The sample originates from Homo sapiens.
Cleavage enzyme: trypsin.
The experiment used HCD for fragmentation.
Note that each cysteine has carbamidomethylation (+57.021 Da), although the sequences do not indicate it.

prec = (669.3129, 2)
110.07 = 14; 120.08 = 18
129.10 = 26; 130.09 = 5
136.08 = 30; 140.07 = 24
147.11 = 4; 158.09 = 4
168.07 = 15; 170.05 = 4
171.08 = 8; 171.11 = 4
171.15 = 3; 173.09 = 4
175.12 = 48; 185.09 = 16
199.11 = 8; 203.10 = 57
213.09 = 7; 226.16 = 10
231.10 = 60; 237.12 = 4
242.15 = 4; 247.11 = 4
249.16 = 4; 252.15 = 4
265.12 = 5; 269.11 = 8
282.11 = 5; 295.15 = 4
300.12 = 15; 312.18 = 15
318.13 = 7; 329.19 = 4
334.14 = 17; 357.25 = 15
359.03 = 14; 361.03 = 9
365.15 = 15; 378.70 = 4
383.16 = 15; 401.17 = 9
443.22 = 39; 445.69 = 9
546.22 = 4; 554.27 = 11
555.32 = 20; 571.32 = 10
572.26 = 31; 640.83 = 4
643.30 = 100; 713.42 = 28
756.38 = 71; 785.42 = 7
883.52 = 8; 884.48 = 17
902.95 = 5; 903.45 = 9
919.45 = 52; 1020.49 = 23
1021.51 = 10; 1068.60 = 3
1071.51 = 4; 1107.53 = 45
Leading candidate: TESTYLAEMHR [99%]
Modified residues: none; Error: +2.3 ppm; Intensity explained: 63%; Backbone bonds with an ion: 9 of 10; Protein's organism: Homo sapiens; Precursor neutral mass: 1336.611 Da; Order taken from the database: T1-E2
Ion assignments: {"110.07": "imm(H)", "136.08": "imm(Y)", "158.09": "y1-NH3", "175.12": "y1", "203.10": "a2", "213.09": "b2-H2O", "231.10": "b2", "237.12": "int TY-CO", "247.11": "int TY-H2O", "265.12": "int TY", "269.11": "int MH", "295.15": "y2-NH3", "300.12": "b3-H2O", "312.18": "y2", "318.13": "b3", "378.70": "y6 2+", "401.17": "b4-H2O", "443.22": "y3", "554.27": "y9 2+", "572.26": "y4", "643.30": "y5", "756.38": "y6", "919.45": "y7", "1020.49": "y8", "1107.53": "y9"}